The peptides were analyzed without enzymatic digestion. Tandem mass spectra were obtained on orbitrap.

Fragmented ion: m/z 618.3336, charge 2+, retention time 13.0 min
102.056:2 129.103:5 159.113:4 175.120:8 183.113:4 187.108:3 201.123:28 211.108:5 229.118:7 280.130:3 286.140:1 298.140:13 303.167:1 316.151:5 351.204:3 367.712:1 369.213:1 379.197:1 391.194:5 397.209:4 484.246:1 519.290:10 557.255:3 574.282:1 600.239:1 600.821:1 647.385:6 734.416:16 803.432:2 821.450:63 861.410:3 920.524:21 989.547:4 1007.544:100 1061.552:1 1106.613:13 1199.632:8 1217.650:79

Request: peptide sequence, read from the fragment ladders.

Precursor record: m/z 618.3336 | charge 2+ | neutral mass 1234.653 Da.

Starting from water plus a proton (19.018), the y series reads from the C-terminus:
y1 175.120: +156.102 = R
y3 391.194: +216.074 = possibly C + L/I, or D + T, or E + S
y4 519.290: +128.096 = K
y5 647.385: +128.095 = K
y6 734.416: +87.031 = S
y7 821.450: +87.034 = S
y8 920.524: +99.074 = V
y9 1007.544: +87.020 = S
y10 1106.613: +99.069 = V
How far from the last y ion to MH+? 129.05 = E

Take a proton (1.007) as the start and read the b series from the N-terminus:
b2 229.118: +228.111 = possibly D + L/I, or E + V, or M + P
b3 316.151: +87.033 = S
b? 1061.552: +745.401 = a stretch that the mass alone does not identify
Delta mass, final b ion to full peptide (MH+ minus water): 156.10 = R

These singly charged ions give only part of the sequence: EVSVSSKK{216.074}R.

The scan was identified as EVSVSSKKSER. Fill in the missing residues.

SE weighs 216.075, for the gap of 216.074.
Its calculated mass is 1234.652 Da, and the precursor gives 1234.653.

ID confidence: 99%
Annotation: 102.056 (a(1)) | 159.113 (VS-CO internal) | 175.120 (y(1)) | 187.108 (VS internal) | 201.123 (a(2)) | 211.108 (b(2)-H2O) | 229.118 (b(2)) | 298.140 (b(3)-H2O) | 303.167 (SSK internal) | 316.151 (b(3)) | 367.712 (y(6) 2+) | 391.194 (y(3)) | 397.209 (b(4)-H2O) | 484.246 (b(5)-H2O) | 519.290 (y(4)) | 647.385 (y(5)) | 734.416 (y(6)) | 803.432 (y(7)-H2O) | 821.450 (y(7)) | 920.524 (y(8)) | 989.547 (y(9)-H2O) | 1007.544 (y(9)) | 1061.552 (b(10)) | 1106.613 (y(10))